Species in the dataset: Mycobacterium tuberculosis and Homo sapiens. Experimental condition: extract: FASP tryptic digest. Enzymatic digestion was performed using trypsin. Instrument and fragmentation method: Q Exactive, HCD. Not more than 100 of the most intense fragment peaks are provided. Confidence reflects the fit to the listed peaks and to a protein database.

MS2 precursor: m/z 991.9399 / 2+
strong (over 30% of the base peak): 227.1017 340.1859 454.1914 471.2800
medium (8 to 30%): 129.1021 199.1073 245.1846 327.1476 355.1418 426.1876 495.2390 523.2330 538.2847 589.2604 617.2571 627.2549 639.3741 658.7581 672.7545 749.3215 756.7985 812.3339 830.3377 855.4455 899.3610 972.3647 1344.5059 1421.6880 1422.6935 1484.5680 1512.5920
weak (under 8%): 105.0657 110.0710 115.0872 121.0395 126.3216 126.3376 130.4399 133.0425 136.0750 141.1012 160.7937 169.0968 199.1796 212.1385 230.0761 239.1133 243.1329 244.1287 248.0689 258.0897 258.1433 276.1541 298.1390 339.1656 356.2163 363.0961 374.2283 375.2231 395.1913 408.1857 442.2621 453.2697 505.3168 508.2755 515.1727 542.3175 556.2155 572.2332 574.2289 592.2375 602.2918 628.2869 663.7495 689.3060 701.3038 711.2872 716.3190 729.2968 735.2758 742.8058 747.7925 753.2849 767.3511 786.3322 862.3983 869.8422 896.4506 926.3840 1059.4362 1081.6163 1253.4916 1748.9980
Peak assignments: y2 = 245.1846; y3 = 374.2283; y4 = 471.2800; y5 = 542.3175; y6 = 639.3741; y8 = 896.4506; b2 = 248.0689; b3 = 363.0961; b5 = 592.2375; b6 = 729.2968; b7 = 830.3377; b11 = 1344.5059; b11(2+) = 672.7545; b13 = 1512.5920; b13(2+) = 756.7985; b15(2+) = 869.8422; b16(2+) = 926.3840; y3-H2O = 356.2163; y4-H2O = 453.2697; b5-H2O = 574.2289; b6-H2O = 711.2872; b7-H2O = 812.3339; b8-H2O = 972.3647; b11-H2O(2+) = 663.7495; b13-H2O(2+) = 747.7925; a6 = 701.3038; internal-APE = 298.1390; internal-PEL = 340.1859; internal-C(+57.02)PP = 355.1418; internal-PAPE = 395.1913; internal-PAPEL = 508.2755; internal-C(+57.02)PPC(+57.02) = 515.1727; internal-PPC(+57.02)PA = 523.2330; Imm-H = 110.0710; Imm-C(cam) = 133.0425
Top hit: SC(+57.02)DKTHTC(+57.02)PPC(+57.02)PAPELL
Chance of being right: 0.99
Runners-up: none
Modified residues: carbamidomethylation on C2, carbamidomethylation on C8 and carbamidomethylation on C11
Elemental formula: C82H131N23O28S3
Monoisotopic mass: 1981.8696 Da
Error: -2.2 ppm
Bonds covered: 12 of 16
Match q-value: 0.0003
Measured neutral mass: 1981.865 Da
Termini: one end was not made by the enzyme